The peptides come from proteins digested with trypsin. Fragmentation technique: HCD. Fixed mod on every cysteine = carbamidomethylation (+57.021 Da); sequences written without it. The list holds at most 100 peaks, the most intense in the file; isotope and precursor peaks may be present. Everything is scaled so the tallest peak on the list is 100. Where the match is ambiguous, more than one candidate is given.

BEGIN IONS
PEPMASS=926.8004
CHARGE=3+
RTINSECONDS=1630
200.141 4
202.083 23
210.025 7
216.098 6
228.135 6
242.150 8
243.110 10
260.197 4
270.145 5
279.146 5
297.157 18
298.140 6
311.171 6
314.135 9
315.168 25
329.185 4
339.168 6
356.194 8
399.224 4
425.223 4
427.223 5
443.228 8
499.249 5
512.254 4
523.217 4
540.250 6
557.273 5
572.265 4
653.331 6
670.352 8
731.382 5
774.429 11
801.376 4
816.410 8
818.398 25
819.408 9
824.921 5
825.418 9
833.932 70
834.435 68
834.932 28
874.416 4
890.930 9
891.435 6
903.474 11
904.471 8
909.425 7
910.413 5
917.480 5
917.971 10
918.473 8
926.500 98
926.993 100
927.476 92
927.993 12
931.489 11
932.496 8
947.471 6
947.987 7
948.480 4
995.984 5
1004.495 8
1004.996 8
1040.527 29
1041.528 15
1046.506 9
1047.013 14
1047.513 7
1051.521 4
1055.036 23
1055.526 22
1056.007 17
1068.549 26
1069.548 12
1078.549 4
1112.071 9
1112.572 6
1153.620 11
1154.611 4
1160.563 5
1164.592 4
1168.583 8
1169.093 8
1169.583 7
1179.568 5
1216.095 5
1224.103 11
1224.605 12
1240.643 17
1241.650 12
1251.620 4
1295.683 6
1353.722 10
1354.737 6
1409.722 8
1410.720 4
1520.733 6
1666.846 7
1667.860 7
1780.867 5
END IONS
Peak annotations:
int(NI-CO) 200.141
b2 202.083
int(TN) 216.098
int(NI) 228.135
int(IQ) 242.150
int(QN) 243.110
y2 260.197
b3-H2O 297.157
b3-NH3 298.140
int(SIQ-H2O) 311.171
b3 315.168
int(SIQ) 329.185
int(IQN) 356.194
b4-H2O 425.223
b4 443.228
b5-NH3 540.250
b5 557.273
b6-NH3 653.331
b6 670.352
y6 731.382
y7-NH3 801.376
y7 818.398
y7 iso1 819.408
y14-H2O^2 824.921
y14-NH3^2 825.418
y15^2 890.930
y15^2 iso1 891.435
y8 931.489
y8 iso1 932.496
y16^2 947.471
y17-NH3^2 995.984
y17^2 1004.495
y17^2 iso1 1004.996
y18-NH3^2 1046.506
y18-NH3^2 iso1 1047.013
y18-NH3^2 iso2 1047.513
y9-NH3 1051.521
y18^2 1055.036
y9 1068.549
y9 iso1 1069.548
y10-NH3 1164.592
y20^2 1168.583
y20^2 iso1 1169.093
y21-NH3^2 1224.103
y21-NH3^2 iso1 1224.605
y11 1295.683
y12 1409.722
y12 iso1 1410.720
y13-NH3 1520.733
y14 1666.846
y14 iso1 1667.860
y15 1780.867
Suggested sequence: NSIQNITNLNEQNNIHISNENNIK
Estimated probability: 99%
Modified residues: none
Molecular formula: C114H188N38O43
Precursor error: +3.6 ppm
Share of listed intensity explained: 37%
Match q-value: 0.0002